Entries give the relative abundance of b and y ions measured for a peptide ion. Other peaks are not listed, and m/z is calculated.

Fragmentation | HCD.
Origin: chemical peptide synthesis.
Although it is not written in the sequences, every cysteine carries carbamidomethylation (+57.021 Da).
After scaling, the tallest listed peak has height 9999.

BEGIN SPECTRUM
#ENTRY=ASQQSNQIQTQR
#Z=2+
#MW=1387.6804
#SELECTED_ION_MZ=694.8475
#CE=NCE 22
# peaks
* 532.284 [9999] "y4"
* 404.225 [9345] "y3"
* 974.501 [7607] "y8"
* 615.813 [6303] "y10^2"
* 645.368 [5434] "y5"
* 857.411 [4348] "b8"
* 887.469 [4130] "y7"
* 1102.560 [3913] "y9"
* 415.194 [3479] "b4"
* 985.470 [3044] "b9"
* 175.119 [2827] "y1"
* 303.178 [2610] "y2"
* 773.426 [2610] "y6"
* 744.327 [2391] "b7"
* 502.226 [2174] "b5"
* 551.784 [1957] "y9^2"
* 659.329 [1957] "y11^2"
* 287.135 [1305] "b3"
* 1086.517 [1087] "b10"
* 1214.576 [1087] "b11"
* 159.076 [217] "b2"
END SPECTRUM

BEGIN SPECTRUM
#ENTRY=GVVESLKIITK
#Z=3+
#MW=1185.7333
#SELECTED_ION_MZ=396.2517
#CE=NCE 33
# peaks
* 802.540 [9999] "y7"
* 248.160 [7538] "y2"
* 147.113 [6152] "y1"
* 474.329 [5537] "y4"
* 157.097 [5385] "b2"
* 602.424 [5078] "y5"
* 401.773 [4921] "y7^2"
* 361.245 [4614] "y3"
* 515.829 [4614] "y9^2"
* 466.295 [4306] "y8^2"
* 931.582 [3691] "y8"
* 715.508 [2461] "y6"
* 358.257 [461] "y6^2"
* 256.166 [308] "b3"
* 301.715 [308] "y5^2"
* 470.297 [154] "b9^2"
END SPECTRUM

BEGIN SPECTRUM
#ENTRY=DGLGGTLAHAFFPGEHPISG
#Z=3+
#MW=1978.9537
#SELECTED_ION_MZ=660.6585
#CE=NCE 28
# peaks
* 847.918 [9999] "y17^2"
* 793.384 [2300] "y8"
* 819.407 [1899] "y16^2"
* 286.140 [1600] "b3"
* 373.208 [1300] "y4"
* 397.196 [1200] "y8^2"
* 648.312 [800] "y12^2"
* 173.056 [700] "b2"
* 343.161 [500] "b4"
* 790.896 [500] "y15^2"
* 940.452 [500] "y9"
* 683.831 [400] "y13^2"
* 740.373 [400] "y14^2"
* 904.460 [400] "y18^2"
* 1087.521 [400] "y10"
* 510.267 [300] "y5"
* 696.331 [300] "y7"
* 1040.516 [300] "b11"
* 1158.558 [300] "y11"
* 163.071 [200] "y2"
* 470.730 [200] "y9^2"
* 1187.584 [200] "b12"
END SPECTRUM

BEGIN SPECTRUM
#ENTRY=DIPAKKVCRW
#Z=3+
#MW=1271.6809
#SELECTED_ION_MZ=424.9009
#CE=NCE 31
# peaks
* 522.792 [9999] "y8^2"
* 474.266 [3300] "y7^2"
* 748.392 [3100] "y5"
* 620.297 [2500] "y4"
* 438.747 [2300] "y6^2"
* 521.229 [1300] "y3"
* 876.487 [1200] "y6"
* 205.097 [900] "y1"
* 947.524 [900] "y7"
* 229.118 [800] "b2"
* 374.700 [500] "y5^2"
* 361.198 [200] "y2"
END SPECTRUM

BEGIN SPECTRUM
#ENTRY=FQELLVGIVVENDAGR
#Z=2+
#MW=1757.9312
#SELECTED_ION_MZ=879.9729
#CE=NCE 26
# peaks
* 1029.532 [9999] "y10"
* 1128.601 [5200] "y11"
* 859.427 [3899] "y8"
* 405.177 [1999] "b3"
* 518.261 [1999] "b4"
* 760.358 [1899] "y7"
* 1241.685 [1899] "y12"
* 276.134 [1600] "b2"
* 631.345 [1600] "b5"
* 972.511 [1500] "y9"
* 730.413 [1300] "b6"
* 661.290 [1000] "y6"
* 787.435 [800] "b7"
* 900.519 [700] "b8"
* 1354.769 [600] "y13"
* 1483.812 [600] "y14"
* 303.178 [500] "y3"
* 532.247 [500] "y5"
* 999.587 [300] "b9"
* 742.409 [200] "y14^2"
* 175.119 [100] "y1"
END SPECTRUM

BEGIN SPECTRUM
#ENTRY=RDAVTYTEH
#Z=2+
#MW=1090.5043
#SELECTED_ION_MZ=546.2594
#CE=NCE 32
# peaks
* 156.077 [9999] "y1"
* 936.442 [5097] "b8"
* 807.400 [1500] "b7"
* 706.352 [1300] "b6"
* 285.119 [1000] "y2"
* 543.289 [900] "b5"
* 386.167 [500] "y3"
* 442.241 [500] "b4"
END SPECTRUM

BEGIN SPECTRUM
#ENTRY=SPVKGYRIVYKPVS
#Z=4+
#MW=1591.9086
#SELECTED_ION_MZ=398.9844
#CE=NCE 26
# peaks
* 502.633 [9999] "y13^3"
* 470.282 [1999] "y12^3"
* 655.385 [1899] "y11^2"
* 591.338 [1700] "y10^2"
* 496.629 [1100] "b13^3"
* 106.050 [1000] "y1"
* 302.171 [800] "y3"
* 437.259 [500] "y11^3"
* 704.919 [500] "y12^2"
* 185.092 [400] "b2"
* 430.266 [400] "y4"
* 500.801 [400] "b9^2"
* 646.380 [400] "b11^2"
* 394.724 [300] "b7^2"
* 463.606 [300] "b12^3"
* 284.160 [200] "b3"
* 297.168 [200] "y5^2"
* 481.295 [200] "y8^2"
* 582.332 [200] "b10^2"
* 593.329 [200] "y5"
* 451.266 [100] "b8^2"
* 562.827 [100] "y9^2"
END SPECTRUM

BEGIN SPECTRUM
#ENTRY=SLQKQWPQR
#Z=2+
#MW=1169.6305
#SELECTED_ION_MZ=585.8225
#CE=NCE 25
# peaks
* 714.368 [9999] "y5"
* 400.230 [8500] "y3"
* 485.764 [7099] "y7^2"
* 842.463 [6899] "y6"
* 585.336 [3899] "b5"
* 970.522 [3798] "y7"
* 771.415 [3501] "b6"
* 201.123 [3100] "b2"
* 329.182 [2900] "b3"
* 175.119 [1800] "y1"
* 542.307 [1700] "y8^2"
* 421.735 [1500] "y6^2"
* 457.277 [1400] "b4"
* 996.526 [600] "b8"
* 303.178 [400] "y2"
* 868.468 [200] "b7"
END SPECTRUM

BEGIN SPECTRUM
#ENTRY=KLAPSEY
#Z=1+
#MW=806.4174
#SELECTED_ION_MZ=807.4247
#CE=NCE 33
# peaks
* 495.209 [9999] "y4"
* 566.246 [3999] "y5"
* 313.223 [2700] "b3"
* 626.351 [1400] "b6"
* 398.156 [1100] "y3"
* 311.124 [800] "y2"
* 182.081 [300] "y1"
* 497.308 [300] "b5"
* 242.186 [100] "b2"
* 410.276 [100] "b4"
* 679.330 [100] "y6"
END SPECTRUM

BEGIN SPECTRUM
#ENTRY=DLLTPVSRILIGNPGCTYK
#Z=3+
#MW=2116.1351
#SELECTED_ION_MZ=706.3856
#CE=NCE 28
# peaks
* 837.953 [9999] "y15^2"
* 888.477 [4199] "y16^2"
* 229.118 [2700] "b2"
* 945.019 [2099] "y17^2"
* 443.250 [1700] "b4"
* 342.202 [1600] "b3"
* 725.329 [1000] "y6"
* 896.393 [1000] "y8"
* 1009.477 [500] "y9"
* 363.168 [400] "y6^2"
* 739.893 [300] "y13^2"
* 1108.672 [300] "b10"
* 498.298 [200] "b9^2"
* 789.427 [200] "y14^2"
* 995.588 [200] "b9"
* 147.113 [100] "y1"
* 310.176 [100] "y2"
* 441.756 [100] "b8^2"
* 628.276 [100] "y5"
END SPECTRUM

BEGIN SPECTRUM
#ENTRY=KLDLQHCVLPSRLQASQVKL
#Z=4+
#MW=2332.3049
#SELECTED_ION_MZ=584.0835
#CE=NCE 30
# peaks
* 724.396 [9999] "b12^2"
* 613.864 [5159] "y11^2"
* 735.744 [3871] "y19^3"
* 132.102 [3225] "y1"
* 698.049 [3225] "y18^3"
* 260.197 [2903] "y2"
* 554.303 [2903] "b9^2"
* 497.761 [1935] "b8^2"
* 579.326 [1935] "y15^3"
* 670.406 [1935] "y12^2"
* 799.956 [1935] "y14^2"
* 868.485 [1935] "y15^2"
* 924.001 [1935] "b16^2"
* 988.031 [1935] "b17^2"
* 448.226 [1613] "b7^2"
* 616.337 [1613] "b16^3"
* 719.941 [1613] "y13^2"
* 587.326 [1290] "b15^3"
* 659.023 [1290] "b17^3"
* 735.415 [1290] "b6"
* 989.057 [1290] "y17^2"
* 368.211 [968] "b6^2"
* 622.012 [968] "y16^3"
* 242.186 [645] "b2"
* 443.771 [645] "y8^2"
* 483.266 [645] "b12^3"
* 598.356 [645] "b5"
* 659.707 [645] "y17^3"
* 359.265 [322] "y3"
END SPECTRUM

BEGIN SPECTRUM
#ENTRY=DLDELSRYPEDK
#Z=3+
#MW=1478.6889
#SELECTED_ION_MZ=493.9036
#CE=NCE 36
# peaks
* 262.140 [9999] "y2"
* 626.296 [6401] "y10^2"
* 147.113 [5898] "y1"
* 894.432 [5698] "y7"
* 488.235 [3999] "y4"
* 229.118 [3300] "b2"
* 504.261 [3300] "y8^2"
* 1007.516 [3100] "y8"
* 568.783 [2800] "y9^2"
* 447.719 [1600] "y7^2"
* 651.298 [1100] "y5"
* 807.400 [1100] "y6"
* 344.145 [900] "b3"
* 829.405 [600] "b7"
* 391.182 [300] "y3"
* 992.468 [300] "b8"
END SPECTRUM

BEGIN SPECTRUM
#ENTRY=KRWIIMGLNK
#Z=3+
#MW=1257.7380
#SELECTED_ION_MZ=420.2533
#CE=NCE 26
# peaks
* 562.302 [9999] "y5"
* 431.261 [6298] "y4"
* 584.367 [2400] "b4"
* 675.386 [2300] "y6"
* 261.156 [1899] "y2"
* 697.451 [1500] "b5"
* 147.113 [1300] "y1"
* 349.229 [1300] "b5^2"
* 292.687 [1100] "b4^2"
* 565.829 [900] "y9^2"
* 281.655 [700] "y5^2"
* 374.240 [500] "y3"
* 414.749 [500] "b6^2"
* 443.260 [500] "b7^2"
* 471.283 [500] "b3"
* 499.802 [400] "b8^2"
* 556.823 [400] "b9^2"
* 885.513 [400] "b7"
* 338.197 [300] "y6^2"
* 828.491 [200] "b6"
* 998.597 [200] "b8"
* 285.203 [100] "b2"
END SPECTRUM

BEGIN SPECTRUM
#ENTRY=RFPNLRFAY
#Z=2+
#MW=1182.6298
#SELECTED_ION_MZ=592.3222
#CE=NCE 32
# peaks
* 880.468 [9999] "y7"
* 392.732 [6098] "b6^2"
* 1027.536 [5497] "y8"
* 182.081 [3100] "y1"
* 501.785 [2600] "b8^2"
* 515.273 [2400] "b4"
* 304.177 [2199] "b2"
* 253.118 [1800] "y2"
* 628.357 [1800] "b5"
* 440.737 [1600] "y7^2"
* 466.267 [1500] "b7^2"
* 783.415 [900] "y6"
* 669.372 [700] "y5"
* 314.682 [600] "b5^2"
* 400.187 [300] "y3"
* 514.272 [300] "y8^2"
* 556.288 [300] "y4"
END SPECTRUM